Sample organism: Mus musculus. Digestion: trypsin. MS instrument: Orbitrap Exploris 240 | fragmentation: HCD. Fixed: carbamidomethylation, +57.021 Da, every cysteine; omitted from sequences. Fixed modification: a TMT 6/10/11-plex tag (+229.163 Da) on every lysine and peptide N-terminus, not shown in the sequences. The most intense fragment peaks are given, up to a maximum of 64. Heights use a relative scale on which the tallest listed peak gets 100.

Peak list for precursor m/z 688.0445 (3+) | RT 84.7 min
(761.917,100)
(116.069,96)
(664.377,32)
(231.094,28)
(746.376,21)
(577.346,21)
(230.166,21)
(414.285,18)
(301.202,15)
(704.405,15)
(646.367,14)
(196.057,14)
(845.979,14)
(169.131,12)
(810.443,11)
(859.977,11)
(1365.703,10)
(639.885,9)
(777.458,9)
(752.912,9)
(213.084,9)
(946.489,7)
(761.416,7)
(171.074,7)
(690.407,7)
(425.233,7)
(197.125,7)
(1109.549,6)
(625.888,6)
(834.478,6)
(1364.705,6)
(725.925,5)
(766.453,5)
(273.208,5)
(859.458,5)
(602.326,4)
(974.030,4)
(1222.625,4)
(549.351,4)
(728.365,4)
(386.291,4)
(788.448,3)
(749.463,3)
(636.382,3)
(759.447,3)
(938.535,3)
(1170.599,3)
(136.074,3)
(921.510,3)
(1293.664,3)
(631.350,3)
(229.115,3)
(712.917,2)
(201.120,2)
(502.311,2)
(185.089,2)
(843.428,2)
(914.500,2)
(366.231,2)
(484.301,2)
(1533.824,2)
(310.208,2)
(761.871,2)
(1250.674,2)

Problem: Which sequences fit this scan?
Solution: {"ALYSLGSKEDPVLDP": 0.99}

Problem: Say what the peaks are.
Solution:
mz,ion
116.069,y1
136.074,imm. Y
169.131,internal PV-CO
197.125,internal PV
201.120,internal SL
213.084,y2-H2O
229.115,internal LD
230.166,cleaved tag
231.094,y2
273.208,a1
301.202,b1
310.208,internal PVL
386.291,a2
414.285,b2
425.233,y4-H2O
484.301,internal GSK-H2O
502.311,internal GSK
549.351,a3
577.346,b3
602.326,internal KED
631.350,internal GSKE
636.382,a4
639.885,b8^2
646.367,b4-H2O
664.377,b4
704.405,b9^2
749.463,a5
752.912,b10-H2O^2
759.447,b5-H2O
761.917,b10^2
777.458,b5
810.443,b11^2
834.478,b6
859.977,b12^2
921.510,b7
974.030,b14^2